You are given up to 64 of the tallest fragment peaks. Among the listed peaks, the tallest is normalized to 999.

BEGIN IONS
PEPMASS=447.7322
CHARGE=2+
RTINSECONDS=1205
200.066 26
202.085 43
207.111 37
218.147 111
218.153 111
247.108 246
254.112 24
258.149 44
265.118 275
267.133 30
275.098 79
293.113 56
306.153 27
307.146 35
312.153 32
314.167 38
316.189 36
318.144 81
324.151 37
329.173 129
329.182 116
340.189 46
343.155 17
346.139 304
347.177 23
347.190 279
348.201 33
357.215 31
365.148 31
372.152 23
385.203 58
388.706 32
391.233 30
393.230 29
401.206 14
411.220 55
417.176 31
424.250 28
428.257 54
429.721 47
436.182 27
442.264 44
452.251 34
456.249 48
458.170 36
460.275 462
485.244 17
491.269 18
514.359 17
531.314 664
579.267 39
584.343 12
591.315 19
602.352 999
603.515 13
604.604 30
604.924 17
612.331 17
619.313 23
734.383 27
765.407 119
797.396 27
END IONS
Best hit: EYAALEAK (almost certain)
Mods: none; Error: +0.4 ppm; Matched intensity: 65%; Backbone bonds with an ion: 6 of 7; Precursor neutral mass: 893.450 Da; Stretches of unproven order: A7-K8
Peak labels: {"y6": 602.352, "y5": 531.314, "y4": 460.275, "b3-18": 346.139, "y3": 347.190, "a2": 265.118, "y7": 765.407, "y3-18": 329.182, "y2": 218.147, "b2-18": 275.098, "b2": 293.113, "y4-18": 442.264, "b4-18": 417.176, "y6-18": 584.343}

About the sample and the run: Origin (species): Flavobacterium johnsoniae. Recorded for this sample: medium: CYE medium. Cleavage enzyme: trypsin. Measurements were performed with timsTOF Pro as the instrument.